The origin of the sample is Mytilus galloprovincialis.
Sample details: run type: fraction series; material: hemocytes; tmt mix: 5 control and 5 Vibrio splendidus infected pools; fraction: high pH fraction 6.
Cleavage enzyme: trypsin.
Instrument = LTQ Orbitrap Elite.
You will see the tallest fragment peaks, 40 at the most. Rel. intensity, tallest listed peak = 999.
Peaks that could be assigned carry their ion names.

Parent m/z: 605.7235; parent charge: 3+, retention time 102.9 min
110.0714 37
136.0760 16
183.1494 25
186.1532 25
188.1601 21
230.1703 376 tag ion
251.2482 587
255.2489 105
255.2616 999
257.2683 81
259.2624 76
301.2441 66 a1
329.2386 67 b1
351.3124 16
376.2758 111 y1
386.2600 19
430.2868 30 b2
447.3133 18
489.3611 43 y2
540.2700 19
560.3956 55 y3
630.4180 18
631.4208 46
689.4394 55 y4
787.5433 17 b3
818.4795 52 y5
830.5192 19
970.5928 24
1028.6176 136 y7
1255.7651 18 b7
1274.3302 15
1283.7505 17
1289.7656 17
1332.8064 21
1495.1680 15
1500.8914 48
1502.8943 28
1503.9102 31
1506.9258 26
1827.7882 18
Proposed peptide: [TMT6plex]-VTK[TMT6plex]PIEEALK[TMT6plex] - near certain
Formula: C75[13C]12H150N15[15N]3O22
Calculated mass: 1814.1486 Da
Intensity explained: 30%
Bond coverage: 8 of 9
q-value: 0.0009
From protein: Hypoxia up-regulated protein 1 (MGAL_10B092176A, A0A8B6D4X4)
Protein positions: 350-359
Organism: Mytilus galloprovincialis
Order taken from the database: P4-I5